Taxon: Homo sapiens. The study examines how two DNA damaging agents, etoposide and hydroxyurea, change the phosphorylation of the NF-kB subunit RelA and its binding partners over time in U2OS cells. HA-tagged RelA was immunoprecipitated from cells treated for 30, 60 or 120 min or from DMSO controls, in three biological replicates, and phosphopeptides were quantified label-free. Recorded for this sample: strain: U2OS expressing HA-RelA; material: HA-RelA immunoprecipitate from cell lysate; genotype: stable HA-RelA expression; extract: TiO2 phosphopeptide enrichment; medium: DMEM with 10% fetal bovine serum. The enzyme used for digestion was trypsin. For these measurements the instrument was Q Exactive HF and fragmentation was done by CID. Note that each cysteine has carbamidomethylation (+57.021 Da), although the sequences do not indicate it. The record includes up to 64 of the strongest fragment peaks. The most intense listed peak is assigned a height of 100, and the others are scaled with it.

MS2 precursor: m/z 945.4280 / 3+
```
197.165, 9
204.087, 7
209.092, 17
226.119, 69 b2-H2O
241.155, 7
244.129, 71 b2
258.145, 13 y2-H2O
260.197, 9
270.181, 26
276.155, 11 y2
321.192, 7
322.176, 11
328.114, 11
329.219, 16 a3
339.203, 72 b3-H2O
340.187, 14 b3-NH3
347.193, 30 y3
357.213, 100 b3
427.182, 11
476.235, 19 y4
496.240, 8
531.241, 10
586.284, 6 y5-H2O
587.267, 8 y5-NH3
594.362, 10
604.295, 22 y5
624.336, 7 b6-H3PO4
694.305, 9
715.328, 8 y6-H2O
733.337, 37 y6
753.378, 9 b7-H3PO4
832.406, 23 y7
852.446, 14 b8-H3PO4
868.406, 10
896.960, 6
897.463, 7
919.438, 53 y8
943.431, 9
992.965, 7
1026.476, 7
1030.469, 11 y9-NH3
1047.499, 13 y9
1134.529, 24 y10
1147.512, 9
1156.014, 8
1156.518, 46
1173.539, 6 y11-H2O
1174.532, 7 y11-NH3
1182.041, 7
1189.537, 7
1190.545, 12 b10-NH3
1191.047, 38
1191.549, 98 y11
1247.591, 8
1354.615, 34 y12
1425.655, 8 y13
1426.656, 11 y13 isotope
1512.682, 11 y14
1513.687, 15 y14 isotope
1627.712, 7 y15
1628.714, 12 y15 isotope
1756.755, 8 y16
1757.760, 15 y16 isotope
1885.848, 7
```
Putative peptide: DKLPST(ph)EVKEDSAYGSQSVEQEAEK
Estimated probability: 55%
Close rivals: DKLPS(ph)TEVKEDSAYGSQSVEQEAEK 45%
Positional isomers that this scan does not fully resolve.
From protein: Isoform 4 of Nuclear factor NF-kappa-B p100 subunit (NFKB2, Q00653-4)
Residues: 854-878
Measured neutral mass: 2833.262 Da